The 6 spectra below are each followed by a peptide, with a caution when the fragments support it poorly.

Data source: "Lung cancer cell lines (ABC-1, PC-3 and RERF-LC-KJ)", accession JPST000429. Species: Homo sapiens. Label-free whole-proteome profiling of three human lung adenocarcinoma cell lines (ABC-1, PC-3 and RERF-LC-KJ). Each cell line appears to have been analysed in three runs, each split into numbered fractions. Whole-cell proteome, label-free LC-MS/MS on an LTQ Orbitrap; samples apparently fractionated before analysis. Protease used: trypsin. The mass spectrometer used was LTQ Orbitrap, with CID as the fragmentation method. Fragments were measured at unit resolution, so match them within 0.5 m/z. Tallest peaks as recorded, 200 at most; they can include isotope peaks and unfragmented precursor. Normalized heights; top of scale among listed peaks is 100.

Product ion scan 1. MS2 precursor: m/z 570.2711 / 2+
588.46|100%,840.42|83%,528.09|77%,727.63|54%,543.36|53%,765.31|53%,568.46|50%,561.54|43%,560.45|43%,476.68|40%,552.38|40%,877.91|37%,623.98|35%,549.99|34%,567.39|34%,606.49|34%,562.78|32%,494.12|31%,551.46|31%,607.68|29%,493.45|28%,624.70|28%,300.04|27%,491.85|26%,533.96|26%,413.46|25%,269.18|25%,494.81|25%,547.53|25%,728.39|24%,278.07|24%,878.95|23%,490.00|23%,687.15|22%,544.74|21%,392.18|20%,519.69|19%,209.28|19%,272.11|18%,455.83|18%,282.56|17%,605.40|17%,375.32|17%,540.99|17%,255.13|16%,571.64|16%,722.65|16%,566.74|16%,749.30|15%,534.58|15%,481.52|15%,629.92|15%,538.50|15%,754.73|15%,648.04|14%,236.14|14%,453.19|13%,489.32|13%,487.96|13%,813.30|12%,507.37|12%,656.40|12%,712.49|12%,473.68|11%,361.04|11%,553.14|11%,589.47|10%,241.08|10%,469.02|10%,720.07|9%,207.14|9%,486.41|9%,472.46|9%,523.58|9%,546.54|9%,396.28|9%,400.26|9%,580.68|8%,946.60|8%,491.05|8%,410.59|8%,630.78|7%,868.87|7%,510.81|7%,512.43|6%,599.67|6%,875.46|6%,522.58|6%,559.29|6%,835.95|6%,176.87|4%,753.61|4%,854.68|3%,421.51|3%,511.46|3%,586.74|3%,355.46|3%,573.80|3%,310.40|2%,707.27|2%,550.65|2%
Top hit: MENSTTTISR [0.90]
Ion assignments:
mz,ion
765.31,y7
559.29,y5-18
561.54,precursor-18(2+)

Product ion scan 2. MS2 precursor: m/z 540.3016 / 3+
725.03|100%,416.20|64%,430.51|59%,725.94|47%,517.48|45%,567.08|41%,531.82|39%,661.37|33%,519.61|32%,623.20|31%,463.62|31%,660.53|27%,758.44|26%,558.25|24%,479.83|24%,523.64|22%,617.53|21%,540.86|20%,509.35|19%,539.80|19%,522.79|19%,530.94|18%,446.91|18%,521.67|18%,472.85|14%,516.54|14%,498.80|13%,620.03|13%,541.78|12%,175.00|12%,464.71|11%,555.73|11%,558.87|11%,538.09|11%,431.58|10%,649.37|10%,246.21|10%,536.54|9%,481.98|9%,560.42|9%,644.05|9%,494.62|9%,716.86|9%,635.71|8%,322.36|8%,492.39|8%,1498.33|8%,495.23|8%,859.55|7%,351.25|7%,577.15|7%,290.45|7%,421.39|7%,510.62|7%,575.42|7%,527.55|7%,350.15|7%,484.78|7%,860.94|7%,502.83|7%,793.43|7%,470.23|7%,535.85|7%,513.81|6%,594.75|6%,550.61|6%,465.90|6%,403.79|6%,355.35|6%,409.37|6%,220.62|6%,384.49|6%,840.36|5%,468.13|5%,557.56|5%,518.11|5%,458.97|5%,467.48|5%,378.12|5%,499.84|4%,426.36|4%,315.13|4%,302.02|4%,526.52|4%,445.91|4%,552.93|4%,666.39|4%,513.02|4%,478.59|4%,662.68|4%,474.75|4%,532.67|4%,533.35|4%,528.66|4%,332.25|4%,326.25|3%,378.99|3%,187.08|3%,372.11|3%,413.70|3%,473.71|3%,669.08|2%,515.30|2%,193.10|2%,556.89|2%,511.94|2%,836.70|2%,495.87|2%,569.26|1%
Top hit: VAQFLTVTVDLEQR [0.35]
Ion assignments:
mz,ion
175.00,y1
530.94,y9(2+)
725.03,y12(2+)
538.09,b10(2+)
430.51,y7(2+) or b8(2+)
660.53,b6 or y5

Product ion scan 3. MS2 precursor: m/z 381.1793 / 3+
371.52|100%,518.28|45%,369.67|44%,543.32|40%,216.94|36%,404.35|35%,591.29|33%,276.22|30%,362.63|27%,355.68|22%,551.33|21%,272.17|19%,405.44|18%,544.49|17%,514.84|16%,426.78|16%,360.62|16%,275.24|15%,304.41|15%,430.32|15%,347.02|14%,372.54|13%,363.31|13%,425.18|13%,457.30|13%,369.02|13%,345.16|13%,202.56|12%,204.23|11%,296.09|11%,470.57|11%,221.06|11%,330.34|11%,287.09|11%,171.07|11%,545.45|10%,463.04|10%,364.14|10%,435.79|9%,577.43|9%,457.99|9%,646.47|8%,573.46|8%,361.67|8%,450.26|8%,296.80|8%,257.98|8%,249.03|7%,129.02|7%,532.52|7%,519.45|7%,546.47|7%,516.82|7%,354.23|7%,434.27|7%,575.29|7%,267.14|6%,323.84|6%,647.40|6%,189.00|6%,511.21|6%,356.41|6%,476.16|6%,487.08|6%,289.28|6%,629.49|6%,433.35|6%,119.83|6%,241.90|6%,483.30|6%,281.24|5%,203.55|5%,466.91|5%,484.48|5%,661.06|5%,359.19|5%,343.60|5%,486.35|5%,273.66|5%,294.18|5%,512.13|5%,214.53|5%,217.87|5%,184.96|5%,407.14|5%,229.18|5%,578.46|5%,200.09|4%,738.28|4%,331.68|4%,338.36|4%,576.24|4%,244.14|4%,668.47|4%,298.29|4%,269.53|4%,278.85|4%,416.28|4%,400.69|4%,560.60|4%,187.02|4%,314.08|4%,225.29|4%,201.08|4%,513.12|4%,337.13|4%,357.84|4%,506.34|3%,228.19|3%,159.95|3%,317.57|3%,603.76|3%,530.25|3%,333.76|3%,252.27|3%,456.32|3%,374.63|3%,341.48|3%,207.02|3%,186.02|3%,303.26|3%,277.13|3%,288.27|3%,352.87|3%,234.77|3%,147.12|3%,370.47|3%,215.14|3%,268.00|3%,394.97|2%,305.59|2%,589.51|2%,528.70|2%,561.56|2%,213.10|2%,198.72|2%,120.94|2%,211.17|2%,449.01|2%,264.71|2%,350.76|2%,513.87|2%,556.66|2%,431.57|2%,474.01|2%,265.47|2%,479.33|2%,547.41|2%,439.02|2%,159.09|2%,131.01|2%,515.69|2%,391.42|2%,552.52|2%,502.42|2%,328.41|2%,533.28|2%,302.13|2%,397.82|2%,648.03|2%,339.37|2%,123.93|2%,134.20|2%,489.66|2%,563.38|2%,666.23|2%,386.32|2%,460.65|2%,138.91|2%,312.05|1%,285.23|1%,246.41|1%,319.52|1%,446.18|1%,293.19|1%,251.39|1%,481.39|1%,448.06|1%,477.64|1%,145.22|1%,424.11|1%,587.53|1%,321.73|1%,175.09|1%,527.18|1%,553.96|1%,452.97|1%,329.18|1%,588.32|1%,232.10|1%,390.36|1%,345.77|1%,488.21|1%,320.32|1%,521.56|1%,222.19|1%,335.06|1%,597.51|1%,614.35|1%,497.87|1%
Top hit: KMESDFEQK [0.80]
Ion assignments:
mz,ion
147.12,y1
275.24,y2
404.35,y3
551.33,y4
276.22,y4(2+)
591.29,b5
296.09,b5(2+)
369.67,b6(2+)
552.52,y4 iso1

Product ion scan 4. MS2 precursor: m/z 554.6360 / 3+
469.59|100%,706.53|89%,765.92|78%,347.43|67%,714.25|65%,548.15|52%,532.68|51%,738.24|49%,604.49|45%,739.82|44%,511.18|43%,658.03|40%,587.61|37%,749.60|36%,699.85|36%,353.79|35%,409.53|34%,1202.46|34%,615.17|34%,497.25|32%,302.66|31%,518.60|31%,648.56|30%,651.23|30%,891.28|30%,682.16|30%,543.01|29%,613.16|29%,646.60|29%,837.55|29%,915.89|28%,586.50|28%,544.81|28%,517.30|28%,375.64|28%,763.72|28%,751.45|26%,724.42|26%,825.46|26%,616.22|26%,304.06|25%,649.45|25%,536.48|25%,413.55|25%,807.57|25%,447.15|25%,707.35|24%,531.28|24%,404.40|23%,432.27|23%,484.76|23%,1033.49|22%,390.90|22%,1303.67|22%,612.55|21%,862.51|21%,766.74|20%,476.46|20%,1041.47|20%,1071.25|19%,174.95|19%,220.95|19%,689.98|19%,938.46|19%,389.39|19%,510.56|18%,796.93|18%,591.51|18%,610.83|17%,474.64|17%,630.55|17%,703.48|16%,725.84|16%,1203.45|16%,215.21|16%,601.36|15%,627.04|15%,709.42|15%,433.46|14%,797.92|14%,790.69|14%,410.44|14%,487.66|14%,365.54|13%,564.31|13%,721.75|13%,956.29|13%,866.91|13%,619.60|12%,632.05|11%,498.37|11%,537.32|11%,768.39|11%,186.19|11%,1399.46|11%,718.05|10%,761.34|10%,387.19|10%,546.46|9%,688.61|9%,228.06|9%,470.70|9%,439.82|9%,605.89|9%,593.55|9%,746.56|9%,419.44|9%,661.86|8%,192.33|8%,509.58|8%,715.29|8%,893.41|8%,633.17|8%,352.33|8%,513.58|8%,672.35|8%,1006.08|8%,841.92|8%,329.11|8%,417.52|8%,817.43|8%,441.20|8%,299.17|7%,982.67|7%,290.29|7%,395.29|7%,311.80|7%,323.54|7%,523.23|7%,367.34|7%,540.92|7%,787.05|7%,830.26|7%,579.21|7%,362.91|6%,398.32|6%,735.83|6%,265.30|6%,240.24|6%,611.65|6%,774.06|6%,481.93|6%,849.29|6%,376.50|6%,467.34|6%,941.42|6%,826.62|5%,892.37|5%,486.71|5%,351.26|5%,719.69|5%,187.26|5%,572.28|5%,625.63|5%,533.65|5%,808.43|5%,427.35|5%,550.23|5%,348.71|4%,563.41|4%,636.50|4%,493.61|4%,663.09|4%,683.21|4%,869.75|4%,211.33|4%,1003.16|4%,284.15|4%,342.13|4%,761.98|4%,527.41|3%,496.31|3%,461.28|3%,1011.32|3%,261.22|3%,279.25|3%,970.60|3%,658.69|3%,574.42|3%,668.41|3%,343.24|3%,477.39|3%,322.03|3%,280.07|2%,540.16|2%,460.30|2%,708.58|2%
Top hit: IPEGTILTMDMLTVK [0.99]
Ion assignments:
mz,ion
347.43,y3
460.30,y4
591.51,y5
706.53,y6
837.55,y7
419.44,y7(2+)
938.46,y8
211.33,b2
724.42,b7
825.46,b8
413.55,b8(2+)
536.48,b10(2+)
749.60,b14-18(2+)
353.79,b7-18(2+) or y6(2+)
707.35,y6 iso1
826.62,b8 iso1

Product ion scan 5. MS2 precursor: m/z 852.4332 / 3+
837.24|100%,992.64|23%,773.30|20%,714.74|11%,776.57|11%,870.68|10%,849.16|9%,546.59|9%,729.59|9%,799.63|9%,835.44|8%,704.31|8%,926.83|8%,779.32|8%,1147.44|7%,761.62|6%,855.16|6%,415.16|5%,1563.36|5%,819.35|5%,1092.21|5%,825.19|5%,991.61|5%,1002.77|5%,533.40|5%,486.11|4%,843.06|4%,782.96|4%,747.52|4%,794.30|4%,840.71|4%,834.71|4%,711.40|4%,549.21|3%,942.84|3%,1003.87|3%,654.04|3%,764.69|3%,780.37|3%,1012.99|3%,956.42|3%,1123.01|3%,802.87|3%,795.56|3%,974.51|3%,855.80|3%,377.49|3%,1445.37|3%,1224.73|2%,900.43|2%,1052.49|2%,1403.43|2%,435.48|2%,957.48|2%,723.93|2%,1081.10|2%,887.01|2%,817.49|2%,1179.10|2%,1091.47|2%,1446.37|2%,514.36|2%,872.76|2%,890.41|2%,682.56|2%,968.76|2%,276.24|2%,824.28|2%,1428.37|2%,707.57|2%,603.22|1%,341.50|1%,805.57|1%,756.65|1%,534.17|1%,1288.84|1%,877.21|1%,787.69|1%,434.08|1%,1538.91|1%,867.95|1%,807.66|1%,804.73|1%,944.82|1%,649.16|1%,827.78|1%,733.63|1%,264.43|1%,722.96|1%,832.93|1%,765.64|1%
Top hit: VVTTMATMPTATASTVPSSSTVGTTR [0.90]
Ion assignments:
mz,ion
533.40,y5
992.64,y10
546.59,y11(2+)
926.83,y19(2+)
835.44,b8
974.51,y10-18
817.49,b8-18
723.93,b15-18(2+)
773.30,b16-18(2+)
1081.10,b23-18(2+)

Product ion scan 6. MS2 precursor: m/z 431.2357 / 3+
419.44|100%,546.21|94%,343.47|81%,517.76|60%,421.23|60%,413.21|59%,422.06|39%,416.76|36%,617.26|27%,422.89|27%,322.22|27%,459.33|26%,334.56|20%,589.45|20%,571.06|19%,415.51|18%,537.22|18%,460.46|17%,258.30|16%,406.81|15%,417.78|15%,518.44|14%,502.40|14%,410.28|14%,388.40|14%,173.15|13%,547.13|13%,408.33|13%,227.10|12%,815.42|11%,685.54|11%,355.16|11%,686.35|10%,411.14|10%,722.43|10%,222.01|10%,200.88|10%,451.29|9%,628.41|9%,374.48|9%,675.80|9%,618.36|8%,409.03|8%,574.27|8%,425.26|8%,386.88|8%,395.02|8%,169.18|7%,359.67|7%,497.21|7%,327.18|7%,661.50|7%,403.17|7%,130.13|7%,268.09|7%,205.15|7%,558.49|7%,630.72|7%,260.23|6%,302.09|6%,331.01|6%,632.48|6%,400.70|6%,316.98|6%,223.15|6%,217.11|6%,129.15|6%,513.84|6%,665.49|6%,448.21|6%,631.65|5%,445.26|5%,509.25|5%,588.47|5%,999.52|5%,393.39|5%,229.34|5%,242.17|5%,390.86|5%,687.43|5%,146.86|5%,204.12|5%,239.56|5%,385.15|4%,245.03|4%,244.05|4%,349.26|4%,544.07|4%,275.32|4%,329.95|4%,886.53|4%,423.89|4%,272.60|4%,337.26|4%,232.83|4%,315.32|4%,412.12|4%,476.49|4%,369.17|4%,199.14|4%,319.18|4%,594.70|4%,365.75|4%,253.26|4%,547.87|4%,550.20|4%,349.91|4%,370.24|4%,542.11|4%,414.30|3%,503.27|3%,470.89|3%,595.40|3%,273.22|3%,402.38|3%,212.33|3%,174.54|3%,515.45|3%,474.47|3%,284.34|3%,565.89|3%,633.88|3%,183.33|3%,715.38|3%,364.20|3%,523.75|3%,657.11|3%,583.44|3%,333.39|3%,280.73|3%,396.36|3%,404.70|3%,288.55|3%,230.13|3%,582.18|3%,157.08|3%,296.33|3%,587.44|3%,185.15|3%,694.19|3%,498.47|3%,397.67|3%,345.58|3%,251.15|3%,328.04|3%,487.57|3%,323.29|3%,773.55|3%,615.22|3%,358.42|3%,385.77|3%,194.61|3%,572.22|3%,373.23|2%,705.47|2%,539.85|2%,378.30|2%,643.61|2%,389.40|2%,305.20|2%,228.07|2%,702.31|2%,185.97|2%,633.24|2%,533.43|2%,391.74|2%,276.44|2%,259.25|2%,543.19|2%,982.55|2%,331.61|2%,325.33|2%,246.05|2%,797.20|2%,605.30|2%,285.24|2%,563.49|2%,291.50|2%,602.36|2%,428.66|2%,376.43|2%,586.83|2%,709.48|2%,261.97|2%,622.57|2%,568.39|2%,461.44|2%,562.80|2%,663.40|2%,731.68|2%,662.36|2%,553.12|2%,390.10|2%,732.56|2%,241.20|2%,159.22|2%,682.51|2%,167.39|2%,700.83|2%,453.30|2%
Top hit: EKDFSPEALKK [0.98]
Ion assignments:
mz,ion
275.32,y2
388.40,y3
459.33,y4
588.47,y5
685.54,y6
343.47,y6(2+)
386.88,y7(2+)
517.76,y9(2+)
373.23,b3
355.16,b3-18
502.40,b4-18
815.42,b7-18
408.33,b7-18(2+)
258.30,b2 or y2-17
389.40,y3 iso1